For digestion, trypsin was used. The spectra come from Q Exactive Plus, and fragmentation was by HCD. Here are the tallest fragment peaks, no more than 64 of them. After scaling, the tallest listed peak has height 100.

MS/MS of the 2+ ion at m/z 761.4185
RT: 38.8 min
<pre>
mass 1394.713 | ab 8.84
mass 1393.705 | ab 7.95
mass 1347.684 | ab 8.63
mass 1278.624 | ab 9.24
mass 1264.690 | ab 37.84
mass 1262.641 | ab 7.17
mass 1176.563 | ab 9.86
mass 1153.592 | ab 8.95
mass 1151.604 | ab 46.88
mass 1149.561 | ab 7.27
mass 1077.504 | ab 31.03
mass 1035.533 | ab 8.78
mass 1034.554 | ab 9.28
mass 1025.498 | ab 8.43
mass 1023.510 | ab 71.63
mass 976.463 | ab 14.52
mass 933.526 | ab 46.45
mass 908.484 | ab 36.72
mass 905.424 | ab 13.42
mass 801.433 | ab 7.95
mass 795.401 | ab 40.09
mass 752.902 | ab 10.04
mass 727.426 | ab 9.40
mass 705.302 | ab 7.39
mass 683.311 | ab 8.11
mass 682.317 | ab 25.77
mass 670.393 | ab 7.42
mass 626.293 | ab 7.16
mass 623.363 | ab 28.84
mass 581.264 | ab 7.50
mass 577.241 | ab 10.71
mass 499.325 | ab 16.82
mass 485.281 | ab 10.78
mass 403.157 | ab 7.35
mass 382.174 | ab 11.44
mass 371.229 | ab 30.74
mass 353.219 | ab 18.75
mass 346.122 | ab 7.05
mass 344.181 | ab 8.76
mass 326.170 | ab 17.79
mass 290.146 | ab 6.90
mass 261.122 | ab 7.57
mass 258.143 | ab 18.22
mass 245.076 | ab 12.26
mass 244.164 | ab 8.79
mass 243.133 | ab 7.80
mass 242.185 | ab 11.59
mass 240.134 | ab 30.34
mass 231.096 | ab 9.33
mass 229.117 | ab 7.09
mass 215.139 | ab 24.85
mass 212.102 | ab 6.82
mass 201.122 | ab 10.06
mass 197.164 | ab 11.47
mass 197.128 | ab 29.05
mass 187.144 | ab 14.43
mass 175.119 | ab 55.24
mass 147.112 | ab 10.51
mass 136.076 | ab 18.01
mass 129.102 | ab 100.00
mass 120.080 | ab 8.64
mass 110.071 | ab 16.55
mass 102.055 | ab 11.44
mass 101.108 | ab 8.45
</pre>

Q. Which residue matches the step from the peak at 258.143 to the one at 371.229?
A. Peak-to-peak difference 113.086; matches leucine or isoleucine (L/I), residue mass 113.084.

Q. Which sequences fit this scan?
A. KEIKDILTQYDR
How sure: 0.99

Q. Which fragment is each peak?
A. 175.119 y1 +R | 290.146 y2 +D | 581.264 y4 +QY | 682.317 y5 +T | 795.401 y6 +L | 908.484 y7 +I | 1023.510 y8 +D | 1151.604 y9 +K | 1264.690 y10 +I | 258.143 b2 +KE | 371.229 b3 +I | 499.325 b4 +K | 240.134 b2-H2O | 353.219 b3-H2O | 101.108 a1 | 752.902 p-NH3 2+ | 187.144 int. LT-CO | 197.128 int. LT-H2O | 201.122 int. DI-CO | 215.139 int. LT | 229.117 int. DI | 242.185 int. IK | 243.133 int. EI | 102.055 immonium E | 136.076 immonium Y

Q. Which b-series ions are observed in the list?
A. b2, b3 and b4.

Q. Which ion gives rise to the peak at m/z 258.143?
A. The annotation at m/z 258.143 is b2, which stands for the first 2 residues (KE), charge 1+.

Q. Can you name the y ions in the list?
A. y1, y2, y4, y5, y6, y7, y8, y9 and y10.